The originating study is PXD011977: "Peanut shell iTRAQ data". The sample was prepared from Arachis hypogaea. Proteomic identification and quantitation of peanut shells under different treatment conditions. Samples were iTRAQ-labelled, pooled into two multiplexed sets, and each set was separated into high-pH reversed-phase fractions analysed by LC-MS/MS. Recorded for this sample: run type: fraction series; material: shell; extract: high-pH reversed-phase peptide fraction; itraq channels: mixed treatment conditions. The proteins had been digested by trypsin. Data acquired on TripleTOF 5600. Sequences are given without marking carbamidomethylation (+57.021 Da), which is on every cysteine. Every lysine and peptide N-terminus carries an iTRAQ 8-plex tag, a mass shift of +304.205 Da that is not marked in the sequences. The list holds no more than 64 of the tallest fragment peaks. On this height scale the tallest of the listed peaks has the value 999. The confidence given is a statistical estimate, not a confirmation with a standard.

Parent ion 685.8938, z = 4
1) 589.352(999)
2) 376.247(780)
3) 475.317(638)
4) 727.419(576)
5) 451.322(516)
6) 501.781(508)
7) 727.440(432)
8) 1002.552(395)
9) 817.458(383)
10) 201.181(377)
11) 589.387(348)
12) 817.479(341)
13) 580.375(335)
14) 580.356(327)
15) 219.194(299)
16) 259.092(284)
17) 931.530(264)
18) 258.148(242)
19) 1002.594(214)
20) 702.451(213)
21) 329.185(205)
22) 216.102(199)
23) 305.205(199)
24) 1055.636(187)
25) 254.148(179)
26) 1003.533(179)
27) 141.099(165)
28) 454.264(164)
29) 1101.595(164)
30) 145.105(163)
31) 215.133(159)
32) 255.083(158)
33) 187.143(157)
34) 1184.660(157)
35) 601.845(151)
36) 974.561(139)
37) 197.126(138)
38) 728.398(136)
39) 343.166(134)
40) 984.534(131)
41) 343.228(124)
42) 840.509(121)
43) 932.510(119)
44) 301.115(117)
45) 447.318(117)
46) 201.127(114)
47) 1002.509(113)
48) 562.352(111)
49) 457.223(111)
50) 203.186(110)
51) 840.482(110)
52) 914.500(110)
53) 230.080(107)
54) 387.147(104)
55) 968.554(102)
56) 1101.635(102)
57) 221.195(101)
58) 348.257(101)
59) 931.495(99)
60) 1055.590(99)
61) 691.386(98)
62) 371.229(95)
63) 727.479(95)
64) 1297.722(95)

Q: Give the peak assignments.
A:
mz,ion
301.115,internal-DNA
348.257,a1
371.229,internal-LTGV
376.247,b1
447.318,a2
451.322,y1
475.317,b2
562.352,y2-H2O
580.356,y2
589.352,b3
702.451,b4
727.419,y3
817.479,b5
840.509,y4
914.500,b6-NH3
931.530,b6
968.554,y5
984.534,b7-H2O
1002.552,b7
1055.590,y6
1101.635,b8
1184.660,b9-H2O
1297.722,b10-H2O

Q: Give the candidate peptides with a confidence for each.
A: AVNIDNAVTLTGVISQIFEK
How sure: 0.99